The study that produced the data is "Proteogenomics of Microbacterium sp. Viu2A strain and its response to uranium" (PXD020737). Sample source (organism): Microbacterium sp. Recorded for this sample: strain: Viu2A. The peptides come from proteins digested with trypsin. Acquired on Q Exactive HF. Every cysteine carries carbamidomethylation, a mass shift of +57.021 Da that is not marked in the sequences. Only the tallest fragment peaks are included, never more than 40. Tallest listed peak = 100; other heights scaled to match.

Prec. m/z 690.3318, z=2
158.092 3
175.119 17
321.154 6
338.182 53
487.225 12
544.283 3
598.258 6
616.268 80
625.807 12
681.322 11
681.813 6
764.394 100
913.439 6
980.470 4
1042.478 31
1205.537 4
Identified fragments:
y1: 175.12
y2: 338.18
y6: 764.39
y8: 980.47
y10++: 625.81
b5: 616.27
b8: 913.44
b9: 1042.48
b10: 1205.54
y1-NH3: 158.09
y2-NH3: 321.15
b5-H2O: 598.26
precursor-H2O++: 681.32
precursor-NH3++: 681.81
int NRTD: 487.23
Candidates:
  ENRTDPSIEYR, 99%
PTMs: none
Molecular formula: C57H90N18O22
Share of listed intensity explained: 99%
Bond coverage: 6 of 10
Residues the ladder does not order: N2-R3, T4-D5, P6-I8